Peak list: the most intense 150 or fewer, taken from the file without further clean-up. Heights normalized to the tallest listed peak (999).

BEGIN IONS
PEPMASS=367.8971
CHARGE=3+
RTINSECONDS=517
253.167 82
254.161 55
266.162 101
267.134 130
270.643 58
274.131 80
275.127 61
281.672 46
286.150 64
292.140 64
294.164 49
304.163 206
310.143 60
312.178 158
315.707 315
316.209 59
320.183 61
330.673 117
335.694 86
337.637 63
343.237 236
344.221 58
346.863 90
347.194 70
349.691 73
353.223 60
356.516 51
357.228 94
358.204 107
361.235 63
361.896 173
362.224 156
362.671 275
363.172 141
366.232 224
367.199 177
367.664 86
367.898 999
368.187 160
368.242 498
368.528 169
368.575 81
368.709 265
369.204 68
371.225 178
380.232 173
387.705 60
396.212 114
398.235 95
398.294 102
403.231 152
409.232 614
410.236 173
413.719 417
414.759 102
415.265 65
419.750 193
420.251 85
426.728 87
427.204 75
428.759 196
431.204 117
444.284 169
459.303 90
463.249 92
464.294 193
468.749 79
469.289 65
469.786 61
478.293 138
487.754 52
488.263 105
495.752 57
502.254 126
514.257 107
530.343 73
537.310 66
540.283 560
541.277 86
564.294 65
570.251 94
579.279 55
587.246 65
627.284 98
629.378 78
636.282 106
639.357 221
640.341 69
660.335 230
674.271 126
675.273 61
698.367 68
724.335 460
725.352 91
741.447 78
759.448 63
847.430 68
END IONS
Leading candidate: LRKPYTPVK
Probability correct: 95%
Mods: none | Calculated mass: 1100.6706 Da | Mass error: -1.0 ppm | Share of listed intensity explained: 22% | Cleavages seen: 5 of 8 | From protein: Non-ribosomal peptide synthetase/polyketide synthase (MXAN_3779, Q1D5W2) | Protein positions: 6935-6943 | Taxon: Myxococcus xanthus | Neutral mass: 1100.669 Da | Order not fixed by the main ion series: L1-K3, P4-Y5
Assigned peaks: 367.90 = precursor 3+, 343.24 = y3, 428.76 = b7 2+, 419.75 = b7-H2O 2+, 371.23 = b6-H2O 2+, 380.23 = b6 2+, 361.90 = precursor-H2O 3+, 444.28 = y4, 362.22 = precursor-NH3 3+, 478.29 = b8 2+, 398.29 = b3, 420.25 = b7-H2O 2+ isotope, 253.17 = b2-NH3, 741.45 = b6-H2O, 469.29 = b8-H2O 2+

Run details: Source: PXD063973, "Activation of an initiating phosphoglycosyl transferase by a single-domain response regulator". The sample was sourced from Myxococcus xanthus DK 1622. The sample: strain: DK1622 background; material: cells. Protease: trypsin. Instrument: Orbitrap Exploris 480, HCD.